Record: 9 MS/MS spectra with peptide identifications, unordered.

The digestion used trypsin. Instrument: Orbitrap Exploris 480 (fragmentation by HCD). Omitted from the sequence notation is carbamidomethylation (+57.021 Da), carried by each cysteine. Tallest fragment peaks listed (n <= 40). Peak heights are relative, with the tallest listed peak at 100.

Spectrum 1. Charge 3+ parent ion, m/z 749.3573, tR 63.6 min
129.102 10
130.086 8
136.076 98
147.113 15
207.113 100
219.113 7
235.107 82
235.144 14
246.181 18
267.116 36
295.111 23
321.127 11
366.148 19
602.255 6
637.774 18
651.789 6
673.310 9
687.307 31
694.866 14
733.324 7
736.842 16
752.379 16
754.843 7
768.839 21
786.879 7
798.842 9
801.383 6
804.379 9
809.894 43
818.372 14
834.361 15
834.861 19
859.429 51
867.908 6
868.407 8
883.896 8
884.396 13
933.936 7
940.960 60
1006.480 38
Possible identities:
1. AYMYVDDSEVSRHYNAVVK (90%)
Chemical formula: C99H148N26O32S | Precursor mass error: +1.2 ppm
Assigned peaks:
147.113  y1
246.181  y2
694.866  y12²⁺
752.379  y13²⁺
809.894  y14²⁺
859.429  y15²⁺
940.960  y16²⁺
1006.480  y17²⁺
235.107  b2
366.148  b3
129.102  y1-H2O
130.086  y1-NH3
801.383  y14-NH3²⁺
207.113  a2
267.116  internal YM-CO
295.111  internal YM
136.076  imm. Y

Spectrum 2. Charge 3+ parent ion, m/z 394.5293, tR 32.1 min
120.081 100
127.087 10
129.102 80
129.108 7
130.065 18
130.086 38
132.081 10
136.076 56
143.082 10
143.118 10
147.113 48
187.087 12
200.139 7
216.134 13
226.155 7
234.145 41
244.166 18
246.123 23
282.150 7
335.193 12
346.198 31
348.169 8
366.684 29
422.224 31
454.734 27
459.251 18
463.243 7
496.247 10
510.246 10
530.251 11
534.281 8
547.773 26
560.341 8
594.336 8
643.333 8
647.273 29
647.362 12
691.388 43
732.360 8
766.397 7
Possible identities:
1. SWRCGISTSK (99%)
Chemical formula: C49H80N16O16S | Precursor mass error: +0.2 ppm
Assigned peaks:
147.113  y1
234.145  y2
335.193  y3
422.224  y4
454.734  y8²⁺
547.773  y9²⁺
647.273  b5
129.102  y1-H2O
130.086  y1-NH3
216.134  y2-H2O
246.123  a2

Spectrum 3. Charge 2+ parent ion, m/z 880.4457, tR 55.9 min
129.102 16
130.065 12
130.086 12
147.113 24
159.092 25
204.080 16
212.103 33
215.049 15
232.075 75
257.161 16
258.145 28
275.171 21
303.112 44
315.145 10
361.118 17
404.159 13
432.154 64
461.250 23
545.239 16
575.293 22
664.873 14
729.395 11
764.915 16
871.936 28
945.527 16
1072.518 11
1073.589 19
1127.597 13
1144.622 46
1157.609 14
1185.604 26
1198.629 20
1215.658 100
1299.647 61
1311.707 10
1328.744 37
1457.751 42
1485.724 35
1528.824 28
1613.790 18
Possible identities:
1. ACAEIAAQRTINWQK (99%)
Chemical formula: C75H122N24O23S | Precursor mass error: -3.8 ppm
Assigned peaks:
147.113  y1
275.171  y2
461.250  y3
575.293  y4
945.527  y7
1073.589  y8
1144.622  y9
1215.658  y10
1328.744  y11
664.873  y11²⁺
729.395  y12²⁺
1528.824  y13
764.915  y13²⁺
232.075  b2
303.112  b3
432.154  b4
545.239  b5
1072.518  b10
1185.604  b11
1299.647  b12
1485.724  b13
1613.790  b14
129.102  y1-H2O
130.086  y1-NH3
257.161  y2-H2O
258.145  y2-NH3
1127.597  y9-NH3
1198.629  y10-NH3
1311.707  y11-NH3
204.080  a2
404.159  a4
1157.609  a11
871.936  p-NH3²⁺
315.145  internal WQ
361.118  internal CAE
159.092  imm. W

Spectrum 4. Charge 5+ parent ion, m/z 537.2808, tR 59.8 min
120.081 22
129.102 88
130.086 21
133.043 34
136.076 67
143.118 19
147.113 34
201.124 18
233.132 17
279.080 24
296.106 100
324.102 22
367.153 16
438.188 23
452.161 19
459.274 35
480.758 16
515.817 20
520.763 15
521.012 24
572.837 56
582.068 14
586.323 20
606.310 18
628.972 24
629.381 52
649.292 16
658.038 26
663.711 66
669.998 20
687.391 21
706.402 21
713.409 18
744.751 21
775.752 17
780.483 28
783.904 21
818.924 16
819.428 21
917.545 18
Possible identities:
1. CYQNGAYRLNGQINLHLNRHIK (99%)
Chemical formula: C116H184N40O32S | Precursor mass error: -1.7 ppm
Assigned peaks:
147.113  y1
780.483  y6
917.545  y7
459.274  y7²⁺
515.817  y8²⁺
572.837  y9²⁺
629.381  y10²⁺
663.711  y16³⁺
687.391  y17³⁺
706.402  y18³⁺
324.102  b2
452.161  b3
649.292  b11²⁺
129.102  y1-H2O
130.086  y1-NH3
713.409  y12-NH3²⁺
133.043  a1
296.106  a2
136.076  imm. Y

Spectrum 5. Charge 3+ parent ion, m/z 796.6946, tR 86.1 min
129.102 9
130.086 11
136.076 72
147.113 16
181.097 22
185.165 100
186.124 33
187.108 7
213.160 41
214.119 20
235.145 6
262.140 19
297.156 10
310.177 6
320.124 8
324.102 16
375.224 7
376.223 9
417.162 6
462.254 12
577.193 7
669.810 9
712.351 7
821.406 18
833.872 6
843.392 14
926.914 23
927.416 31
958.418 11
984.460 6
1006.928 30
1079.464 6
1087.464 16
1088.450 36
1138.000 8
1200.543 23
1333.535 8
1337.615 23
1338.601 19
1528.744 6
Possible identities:
1. IVYCSVDDVHLEDMSYSLDK (99%)
Chemical formula: C103H158N24O37S2 | Precursor mass error: -1.7 ppm
Assigned peaks:
147.113  y1
262.140  y2
375.224  y3
462.254  y4
712.351  y6
843.392  y7
958.418  y8
1087.464  y9
1200.543  y10
1337.615  y11
833.872  y14²⁺
926.914  y16²⁺
1006.928  y17²⁺
1138.000  y19²⁺
213.160  b2
376.223  b3
129.102  y1-H2O
130.086  y1-NH3
1079.464  y18-H2O²⁺
185.165  a2
187.108  internal SV
324.102  internal YC
417.162  internal SVDD
136.076  imm. Y
927.416  y16²⁺ 13C

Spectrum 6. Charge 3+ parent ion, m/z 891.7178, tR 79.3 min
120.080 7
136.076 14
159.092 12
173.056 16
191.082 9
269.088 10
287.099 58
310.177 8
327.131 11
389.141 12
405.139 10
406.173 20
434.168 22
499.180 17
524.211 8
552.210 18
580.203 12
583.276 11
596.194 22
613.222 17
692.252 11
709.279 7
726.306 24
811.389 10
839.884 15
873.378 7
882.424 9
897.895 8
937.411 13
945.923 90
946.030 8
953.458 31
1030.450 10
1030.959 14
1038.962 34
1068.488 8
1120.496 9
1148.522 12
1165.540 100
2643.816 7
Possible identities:
1. DGNFYWPDNGDNIPDAACRNAYK (99%)
Chemical formula: C116H161N33O39S | Precursor mass error: -1.3 ppm
Assigned peaks:
310.177  y2
811.389  y6
882.424  y7
953.458  y8
1068.488  y9
1165.540  y10
583.276  y10²⁺
839.884  y15²⁺
945.923  y17²⁺
1038.962  y18²⁺
1120.496  y19²⁺
173.056  b2
287.099  b3
434.168  b4
1148.522  y10-NH3
937.411  y17-NH3²⁺
1030.450  y18-NH3²⁺
269.088  b3-H2O
580.203  b5-NH3
406.173  a4
327.131  internal PDN
499.180  internal PDNGD
613.222  internal PDNGDN
120.080  imm. F
136.076  imm. Y
159.092  imm. W
1030.959  y18-NH3²⁺ 13C

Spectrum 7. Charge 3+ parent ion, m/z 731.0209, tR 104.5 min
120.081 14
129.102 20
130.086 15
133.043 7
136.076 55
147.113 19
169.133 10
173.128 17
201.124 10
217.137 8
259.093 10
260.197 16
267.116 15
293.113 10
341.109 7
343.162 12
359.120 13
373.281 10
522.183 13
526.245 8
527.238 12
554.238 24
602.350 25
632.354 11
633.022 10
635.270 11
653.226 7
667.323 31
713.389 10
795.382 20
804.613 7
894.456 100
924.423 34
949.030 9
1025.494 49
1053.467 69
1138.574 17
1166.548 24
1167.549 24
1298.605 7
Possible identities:
1. GDLMHIQEELMYENDLLK (99%)
Chemical formula: C95H151N23O32S2 | Precursor mass error: +3.3 ppm
Assigned peaks:
147.113  y1
260.197  y2
373.281  y3
602.350  y5
894.456  y7
1025.494  y8
1138.574  y9
554.238  b5
667.323  b6
795.382  b7
924.423  b8
1053.467  b9
527.238  b9²⁺
1166.548  b10
129.102  y1-H2O
130.086  y1-NH3
713.389  y6-H2O
526.245  a5
259.093  internal EE
293.113  internal YE
341.109  internal END-H2O
343.162  internal NDL
359.120  internal END
522.183  internal YEND
136.076  imm. Y
1167.549  b10 13C

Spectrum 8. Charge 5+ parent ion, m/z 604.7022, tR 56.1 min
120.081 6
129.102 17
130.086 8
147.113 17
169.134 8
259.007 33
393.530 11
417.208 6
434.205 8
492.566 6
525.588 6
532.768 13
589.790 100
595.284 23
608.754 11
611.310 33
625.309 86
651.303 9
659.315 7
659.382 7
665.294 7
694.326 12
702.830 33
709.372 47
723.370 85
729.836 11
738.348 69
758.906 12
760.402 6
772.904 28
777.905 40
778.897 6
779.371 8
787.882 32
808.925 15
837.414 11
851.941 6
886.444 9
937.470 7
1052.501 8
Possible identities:
1. [Acetyl]-MYRTSRINNAPVVASQHDYDRDQIK (99%)
Chemical formula: C128H203N41O42S | Precursor mass error: +0.5 ppm
Assigned peaks:
147.113  y1
659.382  y5
937.470  y7
1052.501  y8
595.284  y9²⁺
659.315  y10²⁺
702.830  y11²⁺
738.348  y12²⁺
492.566  y12³⁺
787.882  y13²⁺
525.588  y13³⁺
532.768  b8²⁺
589.790  b9²⁺
393.530  b9³⁺
625.309  b10²⁺
417.208  b10³⁺
723.370  b12²⁺
772.904  b13²⁺
851.941  b15²⁺
129.102  y1-H2O
130.086  y1-NH3
729.836  y12-NH3²⁺
779.371  y13-NH3²⁺

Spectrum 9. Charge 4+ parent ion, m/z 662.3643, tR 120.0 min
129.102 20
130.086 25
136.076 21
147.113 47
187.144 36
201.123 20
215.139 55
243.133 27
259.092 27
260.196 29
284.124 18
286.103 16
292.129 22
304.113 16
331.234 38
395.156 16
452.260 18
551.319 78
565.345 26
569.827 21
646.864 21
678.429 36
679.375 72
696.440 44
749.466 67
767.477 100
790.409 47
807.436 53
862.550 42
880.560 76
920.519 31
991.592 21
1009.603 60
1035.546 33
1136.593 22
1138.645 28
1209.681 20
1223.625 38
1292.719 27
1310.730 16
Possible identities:
1. EIARLLALEEATLSTDLQQGYALK (99%)
Chemical formula: C117H196N30O39 | Precursor mass error: +0.2 ppm
Assigned peaks:
147.113  y1
260.196  y2
331.234  y3
551.319  y5
679.375  y6
807.436  y7
920.519  y8
1035.546  y9
1136.593  y10
1223.625  y11
243.133  b2
696.440  b6
767.477  b7
880.560  b8
1009.603  b9
1138.645  b10
569.827  b10²⁺
1209.681  b11
1310.730  b12
129.102  y1-H2O
130.086  y1-NH3
790.409  y7-NH3
452.260  b4-H2O
565.345  b5-H2O
678.429  b6-H2O
749.466  b7-H2O
862.550  b8-H2O
991.592  b9-H2O
1292.719  b12-H2O
646.864  b12-H2O²⁺
215.139  a2
201.123  internal LS
259.092  internal EE
286.103  internal STD-H2O
292.129  internal GYA
304.113  internal STD
136.076  imm. Y